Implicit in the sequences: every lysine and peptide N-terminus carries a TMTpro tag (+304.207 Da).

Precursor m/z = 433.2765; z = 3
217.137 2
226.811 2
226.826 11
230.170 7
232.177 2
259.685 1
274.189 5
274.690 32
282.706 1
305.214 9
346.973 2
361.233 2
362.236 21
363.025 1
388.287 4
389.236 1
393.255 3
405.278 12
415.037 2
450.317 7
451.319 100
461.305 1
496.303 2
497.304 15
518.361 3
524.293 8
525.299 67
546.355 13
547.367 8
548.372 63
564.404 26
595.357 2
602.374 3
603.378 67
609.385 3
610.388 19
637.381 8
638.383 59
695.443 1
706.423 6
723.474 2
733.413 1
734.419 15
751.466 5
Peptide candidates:
  GAIGMLK 70%
  GALGMLK 20%
I/L variants: identical fragment masses.
Neutral mass: 1296.808 Da
Fragment ions, assuming the first:
  451.319 y1+
  564.404 y2+
  282.706 y2++
  695.443 y3+
  362.236 b1+
  546.355 b3+
  603.378 b4+
  734.419 b5+
  274.189 y2-NH3++
  405.278 a2+
  518.361 a3+
  706.423 a5+
  305.214 cleaved tag

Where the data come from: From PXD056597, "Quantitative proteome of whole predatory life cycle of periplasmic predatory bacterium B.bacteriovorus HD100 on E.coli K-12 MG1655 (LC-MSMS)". Sampled organism(s): Bdellovibrio bacteriovorus HD100. Protein cleavage by trypsin. The instrument used was Orbitrap Fusion Lumos.